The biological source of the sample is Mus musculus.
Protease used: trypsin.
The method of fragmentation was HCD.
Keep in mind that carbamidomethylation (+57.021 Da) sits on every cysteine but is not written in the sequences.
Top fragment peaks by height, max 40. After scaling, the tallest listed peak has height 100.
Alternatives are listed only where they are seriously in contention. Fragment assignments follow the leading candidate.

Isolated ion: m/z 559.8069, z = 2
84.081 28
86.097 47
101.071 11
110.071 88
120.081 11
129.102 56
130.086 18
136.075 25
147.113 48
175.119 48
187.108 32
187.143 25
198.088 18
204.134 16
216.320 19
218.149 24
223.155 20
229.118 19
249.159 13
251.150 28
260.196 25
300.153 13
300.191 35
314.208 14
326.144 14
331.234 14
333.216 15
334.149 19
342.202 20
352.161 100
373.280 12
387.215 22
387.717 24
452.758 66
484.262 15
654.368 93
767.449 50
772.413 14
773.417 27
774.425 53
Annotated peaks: 352.161 -> b3; 654.368 -> y6; 110.071 -> H immonium; 452.758 -> y8 2+; 767.449 -> y7; 175.119 -> y1; 86.097 -> L/I immonium; 187.108 -> a2; 251.150 -> internal HL; 223.155 -> internal HL-CO; 334.149 -> b3-H2O; 484.262 -> y4
Proposed peptide: DVHLGIAHTR
Est. probability: 0.99
Modified residues: none
Formula: C48H79N17O14
Share of listed intensity explained: 49%
Backbone bonds with an ion: 5 of 9
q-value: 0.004
Protein: Glutamine--fructose-6-phosphate aminotransferase [isomerizing] 1 (Gfpt1, P47856)
Position in protein: 86-95
Species: Mus musculus
Neutral mass: 1117.599 Da
Termini: one end was not made by the enzyme
Residues whose order the peaks leave open: D1-V2, G5-I6, A7-T9